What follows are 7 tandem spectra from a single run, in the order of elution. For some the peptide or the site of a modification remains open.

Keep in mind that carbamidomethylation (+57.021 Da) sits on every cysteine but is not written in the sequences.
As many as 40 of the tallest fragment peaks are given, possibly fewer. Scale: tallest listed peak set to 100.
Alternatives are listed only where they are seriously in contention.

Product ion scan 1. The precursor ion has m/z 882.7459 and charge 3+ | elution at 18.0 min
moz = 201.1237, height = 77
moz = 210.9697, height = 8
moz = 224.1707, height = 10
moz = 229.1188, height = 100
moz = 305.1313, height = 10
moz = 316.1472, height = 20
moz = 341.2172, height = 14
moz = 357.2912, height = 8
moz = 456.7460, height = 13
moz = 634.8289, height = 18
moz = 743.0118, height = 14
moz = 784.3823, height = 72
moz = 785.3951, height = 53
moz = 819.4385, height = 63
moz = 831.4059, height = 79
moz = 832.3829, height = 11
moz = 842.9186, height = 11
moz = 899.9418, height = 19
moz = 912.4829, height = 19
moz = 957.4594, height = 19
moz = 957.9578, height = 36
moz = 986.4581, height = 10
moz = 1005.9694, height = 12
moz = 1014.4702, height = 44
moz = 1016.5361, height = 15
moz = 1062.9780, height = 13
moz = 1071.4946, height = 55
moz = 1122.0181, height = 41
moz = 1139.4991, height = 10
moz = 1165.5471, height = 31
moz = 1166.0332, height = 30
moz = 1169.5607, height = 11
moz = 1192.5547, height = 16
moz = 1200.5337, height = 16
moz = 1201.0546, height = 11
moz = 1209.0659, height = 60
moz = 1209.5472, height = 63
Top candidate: VESSTNNDNDTTVVQEKPNHFNR isolated at M+1 99%
Formula: C108H169N35O43
Precursor neutral mass: 2645.216 Da (M+1 peak)
Residues whose order the peaks leave open: V1-E2, T11-V13, Q15-E16, P18-R23
Peaks accounted for: 201.12 is a2, 229.12 is b2, 316.15 is b3, 456.75 is y7++, 634.83 is y10++, 784.38 is y6, 785.40 is y13++, 842.92 is y14++, 899.94 is y15++, 912.48 is y7, 957.46 is y16++, 957.96 is y16++ isotope, 1005.97 is y17-NH3++, 1014.47 is y17++, 1062.98 is y18-NH3++, 1071.49 is y18++, 1122.02 is y19++, 1165.55 is y20++, 1169.56 is y9, 1200.53 is y21-NH3++, 1209.07 is y21++

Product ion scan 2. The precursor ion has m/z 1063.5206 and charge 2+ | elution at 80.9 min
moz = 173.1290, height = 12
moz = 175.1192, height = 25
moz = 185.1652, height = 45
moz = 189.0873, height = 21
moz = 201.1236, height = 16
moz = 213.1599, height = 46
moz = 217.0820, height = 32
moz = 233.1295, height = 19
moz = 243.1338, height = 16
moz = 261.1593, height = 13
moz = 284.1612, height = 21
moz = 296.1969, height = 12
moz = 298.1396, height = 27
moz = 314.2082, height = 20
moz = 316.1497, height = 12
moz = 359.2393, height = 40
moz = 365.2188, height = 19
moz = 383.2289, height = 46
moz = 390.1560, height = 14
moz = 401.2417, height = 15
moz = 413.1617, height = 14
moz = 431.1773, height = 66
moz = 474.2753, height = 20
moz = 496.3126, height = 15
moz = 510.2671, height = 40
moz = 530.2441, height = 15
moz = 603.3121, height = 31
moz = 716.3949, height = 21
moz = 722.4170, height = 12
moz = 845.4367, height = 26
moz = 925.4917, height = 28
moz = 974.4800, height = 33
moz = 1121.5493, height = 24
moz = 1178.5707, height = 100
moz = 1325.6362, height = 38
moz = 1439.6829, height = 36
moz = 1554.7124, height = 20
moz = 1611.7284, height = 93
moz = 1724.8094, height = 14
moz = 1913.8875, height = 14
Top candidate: IVTSLGDNFGFEEIEDALR isolated at M+1 90%
Formula: C94H145N23O33
Precursor neutral mass: 2125.027 Da (M+1 peak)
Residues whose order the peaks leave open: I1-V2, E15-D16, A17-L18
Peaks accounted for: 173.13 is int. VT-CO, 175.12 is y1, 185.17 is a2, 189.09 is int. TS, 201.12 is int. VT, 213.16 is b2, 243.13 is int. EI, 296.20 is b3-H2O, 314.21 is b3, 359.24 is y3, 383.23 is b4-H2O, 401.24 is b4, 496.31 is b5-H2O, 603.31 is y5, 716.39 is y6, 845.44 is y7, 974.48 is y8, 1121.55 is y9, 1178.57 is y10, 1325.64 is y11, 1439.68 is y12, 1554.71 is y13, 1611.73 is y14, 1724.81 is y15

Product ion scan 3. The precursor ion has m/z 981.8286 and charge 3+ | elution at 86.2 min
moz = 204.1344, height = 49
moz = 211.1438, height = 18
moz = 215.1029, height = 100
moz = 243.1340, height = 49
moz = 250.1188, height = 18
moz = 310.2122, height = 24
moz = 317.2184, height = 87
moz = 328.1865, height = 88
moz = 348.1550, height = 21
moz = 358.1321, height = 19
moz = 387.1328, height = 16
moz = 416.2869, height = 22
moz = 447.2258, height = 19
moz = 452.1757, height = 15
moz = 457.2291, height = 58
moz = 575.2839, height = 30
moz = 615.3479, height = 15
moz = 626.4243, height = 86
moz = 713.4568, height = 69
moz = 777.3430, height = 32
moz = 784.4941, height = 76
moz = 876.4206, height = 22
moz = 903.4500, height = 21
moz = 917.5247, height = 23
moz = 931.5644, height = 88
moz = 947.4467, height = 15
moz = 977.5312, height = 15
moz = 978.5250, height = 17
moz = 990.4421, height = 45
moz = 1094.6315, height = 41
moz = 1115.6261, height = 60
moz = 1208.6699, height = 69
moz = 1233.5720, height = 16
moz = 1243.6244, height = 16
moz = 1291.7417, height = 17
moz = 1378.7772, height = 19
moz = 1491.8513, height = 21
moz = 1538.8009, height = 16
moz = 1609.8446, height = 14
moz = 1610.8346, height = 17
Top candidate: DVIEPSYVQSDVACGINYFASPLVLGK isolated at M+2 99%
Formula: C133H205N31O42S
Precursor neutral mass: 2942.464 Da (M+2 peak)
Residues whose order the peaks leave open: D1-V2, P5-V8, Q9-D11, G15-I16, P22-L23, G26-K27
Peaks accounted for: 204.13 is y2, 211.14 is int. PL, 215.10 is b2, 243.13 is int. IE, 310.21 is int. PLV, 317.22 is y3, 328.19 is b3, 348.16 is int. PSY, 416.29 is y4, 447.23 is int. PSYV, 457.23 is b4, 575.28 is int. PSYVQ, 626.42 is y6, 713.46 is y7, 784.49 is y8, 903.45 is b8, 931.56 is y9, 1094.63 is y10, 1208.67 is y11, 1233.57 is b11, 1378.78 is y13, 1538.80 is y14, 1609.84 is y15, 1610.83 is y15 isotope

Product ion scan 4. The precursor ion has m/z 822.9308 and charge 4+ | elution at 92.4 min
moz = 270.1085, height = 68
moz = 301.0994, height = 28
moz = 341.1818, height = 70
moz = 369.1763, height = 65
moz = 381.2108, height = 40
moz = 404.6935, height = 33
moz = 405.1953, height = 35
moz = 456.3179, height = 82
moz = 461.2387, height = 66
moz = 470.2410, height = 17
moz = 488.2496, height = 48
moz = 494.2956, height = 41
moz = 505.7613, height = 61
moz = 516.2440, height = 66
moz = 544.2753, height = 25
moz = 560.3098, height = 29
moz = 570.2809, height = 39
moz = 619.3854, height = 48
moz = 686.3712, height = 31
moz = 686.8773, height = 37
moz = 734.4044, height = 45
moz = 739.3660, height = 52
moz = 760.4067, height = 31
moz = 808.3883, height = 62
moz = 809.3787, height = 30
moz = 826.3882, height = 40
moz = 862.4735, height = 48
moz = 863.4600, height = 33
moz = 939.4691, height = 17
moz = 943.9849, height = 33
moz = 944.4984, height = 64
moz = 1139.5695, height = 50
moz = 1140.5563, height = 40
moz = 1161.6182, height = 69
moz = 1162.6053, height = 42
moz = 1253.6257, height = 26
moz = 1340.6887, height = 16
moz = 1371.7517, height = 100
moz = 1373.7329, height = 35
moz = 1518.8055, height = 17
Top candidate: QTDPPTVSIAELFPDGVFPIGEIQDYPLVK isolated at M+3 90%
Formula: C153H233N33O47
Precursor neutral mass: 3287.694 Da (M+3 peak)
Residues whose order the peaks leave open: Q1-V7, A10-E11, L12-F13, P14-V17, P19-I20, G21-I23, P27-K30
Peaks accounted for: 270.11 is int. PDG, 369.18 is int. PDGV, 456.32 is y4, 461.24 is int. AELF, 516.24 is int. PDGVF, 619.39 is y5, 686.37 is y12++, 686.88 is y12++ isotope, 734.40 is y6, 739.37 is b7, 808.39 is b8-H2O, 809.38 is b8-NH3, 826.39 is b8, 862.47 is y7, 939.47 is b9, 943.98 is y17++, 1139.57 is b11, 1161.62 is y10, 1371.75 is y12, 1518.81 is y13

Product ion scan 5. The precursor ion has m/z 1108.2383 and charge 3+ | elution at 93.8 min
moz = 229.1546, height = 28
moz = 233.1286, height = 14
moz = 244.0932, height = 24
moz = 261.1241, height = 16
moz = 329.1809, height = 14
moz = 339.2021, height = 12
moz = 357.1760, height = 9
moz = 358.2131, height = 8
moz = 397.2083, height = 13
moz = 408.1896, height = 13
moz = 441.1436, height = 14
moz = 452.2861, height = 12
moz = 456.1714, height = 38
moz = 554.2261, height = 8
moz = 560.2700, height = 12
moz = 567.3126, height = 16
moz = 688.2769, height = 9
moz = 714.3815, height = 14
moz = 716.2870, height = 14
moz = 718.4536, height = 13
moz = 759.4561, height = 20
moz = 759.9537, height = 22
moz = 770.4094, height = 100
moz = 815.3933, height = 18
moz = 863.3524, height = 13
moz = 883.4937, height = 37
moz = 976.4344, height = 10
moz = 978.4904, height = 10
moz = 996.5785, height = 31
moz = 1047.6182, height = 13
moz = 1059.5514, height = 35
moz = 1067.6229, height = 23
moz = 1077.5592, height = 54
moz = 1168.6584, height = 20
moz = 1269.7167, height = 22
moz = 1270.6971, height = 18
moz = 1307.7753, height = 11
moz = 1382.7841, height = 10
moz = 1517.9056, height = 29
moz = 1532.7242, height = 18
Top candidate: FPQLLDYTVPNEDPYFLTTALIPLYSYK isolated at M+1 90%
Formula: C161H233N31O45
Precursor neutral mass: 3321.693 Da (M+1 peak)
Residues whose order the peaks leave open: F1-D6, Y7-T8, P10-D13, P14-F16, P23-L24, S26-K28
Peaks accounted for: 233.13 is int. PY-CO, 244.09 is int. NE, 261.12 is int. PY, 339.20 is int. PQL, 397.21 is y3, 408.19 is int. PYF, 452.29 is int. PQLL, 456.17 is int. PNED, 560.27 is y4, 567.31 is int. PQLLD, 714.38 is b6, 716.29 is int. PNEDPY, 770.41 is y6, 883.49 is y7, 978.49 is b8, 996.58 is y8, 1059.55 is b9-H2O, 1067.62 is y9, 1077.56 is b9, 1168.66 is y10, 1269.72 is y11, 1382.78 is y12, 1532.72 is b13

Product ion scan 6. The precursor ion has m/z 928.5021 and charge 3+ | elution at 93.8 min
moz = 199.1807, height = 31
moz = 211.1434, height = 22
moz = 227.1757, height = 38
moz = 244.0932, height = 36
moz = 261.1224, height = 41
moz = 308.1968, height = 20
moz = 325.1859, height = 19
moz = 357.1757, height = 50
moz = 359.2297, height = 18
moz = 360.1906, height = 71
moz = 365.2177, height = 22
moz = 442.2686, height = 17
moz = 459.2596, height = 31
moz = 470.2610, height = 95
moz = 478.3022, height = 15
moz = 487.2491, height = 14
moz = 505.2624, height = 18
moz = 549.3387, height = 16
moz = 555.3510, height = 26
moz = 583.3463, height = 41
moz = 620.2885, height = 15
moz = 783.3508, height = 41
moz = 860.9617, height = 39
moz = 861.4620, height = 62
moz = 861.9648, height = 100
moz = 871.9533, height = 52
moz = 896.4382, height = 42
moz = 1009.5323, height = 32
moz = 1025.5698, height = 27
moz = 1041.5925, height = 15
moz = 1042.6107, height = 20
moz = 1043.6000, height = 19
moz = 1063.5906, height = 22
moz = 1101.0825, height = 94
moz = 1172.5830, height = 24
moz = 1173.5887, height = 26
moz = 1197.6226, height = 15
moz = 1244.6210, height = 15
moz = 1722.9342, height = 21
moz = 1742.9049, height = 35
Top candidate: no peptide assigned
Precursor neutral mass: 2782.484 Da

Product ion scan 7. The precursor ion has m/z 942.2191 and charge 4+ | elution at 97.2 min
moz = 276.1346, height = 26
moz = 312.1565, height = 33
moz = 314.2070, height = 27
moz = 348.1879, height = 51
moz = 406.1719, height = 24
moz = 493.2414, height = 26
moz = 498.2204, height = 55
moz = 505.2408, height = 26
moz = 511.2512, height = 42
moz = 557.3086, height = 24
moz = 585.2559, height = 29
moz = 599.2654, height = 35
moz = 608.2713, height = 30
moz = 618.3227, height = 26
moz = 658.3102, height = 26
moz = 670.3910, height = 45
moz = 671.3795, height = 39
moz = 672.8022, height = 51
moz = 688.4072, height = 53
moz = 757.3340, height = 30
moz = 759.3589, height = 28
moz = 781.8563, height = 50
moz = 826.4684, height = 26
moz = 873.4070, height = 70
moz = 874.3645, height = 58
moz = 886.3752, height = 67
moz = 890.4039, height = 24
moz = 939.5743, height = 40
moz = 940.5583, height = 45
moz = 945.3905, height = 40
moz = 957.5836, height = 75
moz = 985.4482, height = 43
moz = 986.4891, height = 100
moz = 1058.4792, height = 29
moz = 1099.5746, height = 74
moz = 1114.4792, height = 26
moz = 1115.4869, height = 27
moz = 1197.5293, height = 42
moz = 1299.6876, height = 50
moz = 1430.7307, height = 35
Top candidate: PEETQTAEVETFAFQAEIAQLMSLIINTFYSNK isolated at M+2 90%
Formula: C169H259N39O56S
Precursor neutral mass: 3764.847 Da (M+2 peak)
Residues whose order the peaks leave open: P1-Q5, T6-A7, T11-L21, S23-L24, S31-K33
Peaks accounted for: 276.13 is int. FQ, 314.21 is int. SLI, 348.19 is y3, 493.24 is y4-H2O, 511.25 is y4, 585.26 is b5, 658.31 is y5, 757.33 is b7, 759.36 is y6, 873.41 is y7, 886.38 is b8, 985.45 is b9, 986.49 is y8, 1099.57 is y9, 1114.48 is b10, 1115.49 is b10 isotope, 1197.53 is b11-H2O, 1299.69 is y11, 1430.73 is y12

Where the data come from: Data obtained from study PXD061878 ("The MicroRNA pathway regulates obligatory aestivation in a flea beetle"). Species of origin: Psylliodes chrysocephalus. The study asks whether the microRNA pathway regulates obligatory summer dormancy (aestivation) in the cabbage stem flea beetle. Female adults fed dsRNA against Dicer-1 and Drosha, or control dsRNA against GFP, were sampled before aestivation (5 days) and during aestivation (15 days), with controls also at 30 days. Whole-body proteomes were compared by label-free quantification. Recorded for this sample: material: whole body, adult females (pool of 4). The proteins underwent trypsin digestion. Precursors were fragmented using HCD; instrument: Q Exactive.